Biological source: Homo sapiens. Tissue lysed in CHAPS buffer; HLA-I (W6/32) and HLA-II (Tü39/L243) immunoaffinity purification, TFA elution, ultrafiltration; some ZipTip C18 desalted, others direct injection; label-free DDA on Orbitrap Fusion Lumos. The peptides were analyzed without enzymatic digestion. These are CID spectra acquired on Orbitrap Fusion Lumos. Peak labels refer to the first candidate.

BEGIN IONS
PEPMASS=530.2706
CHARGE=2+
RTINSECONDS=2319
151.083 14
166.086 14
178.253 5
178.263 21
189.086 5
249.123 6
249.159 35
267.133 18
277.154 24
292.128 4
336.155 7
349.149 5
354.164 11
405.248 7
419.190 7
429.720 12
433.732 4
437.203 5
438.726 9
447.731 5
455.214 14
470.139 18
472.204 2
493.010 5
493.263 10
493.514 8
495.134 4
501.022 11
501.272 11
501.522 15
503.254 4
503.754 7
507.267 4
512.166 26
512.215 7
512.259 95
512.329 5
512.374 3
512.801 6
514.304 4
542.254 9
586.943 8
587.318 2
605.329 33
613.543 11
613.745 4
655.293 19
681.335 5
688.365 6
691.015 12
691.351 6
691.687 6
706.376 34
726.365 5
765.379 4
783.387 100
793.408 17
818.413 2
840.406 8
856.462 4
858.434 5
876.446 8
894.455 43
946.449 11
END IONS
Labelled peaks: y7+ = 783.387 | b8+ = 894.455 | a2+ = 249.159 | b6+ = 706.376 | b5+ = 605.329 | b2+ = 277.154 | y6+ = 655.293 | y2+ = 267.133 | b7+ = 793.408 | y4+ = 455.214 | y1+ = 166.086 | y8+ = 946.449 | y3+ = 354.164 | b8-H2O++ = 438.726 | b8-H2O+ = 876.446 | y3-H2O+ = 336.155 | b3+ = 405.248 | y2-H2O+ = 249.123 | b6-H2O+ = 688.365 | y4-H2O+ = 437.203 | b8++ = 447.731 | int. TS = 189.086 | y7-H2O+ = 765.379 | b5-H2O+ = 587.318
Best hit: LYKEATSTF, near certain
Modifications: none
Formula: C49H74N10O16
Monoisotopic mass: 1058.5284 Da
Error: -1.7 ppm
Explained intensity: 52%
Backbone bonds with an ion: 7 of 8
Taxon: Homo sapiens
Precursor neutral mass: 1058.527 Da
Order taken from the database: E4-A5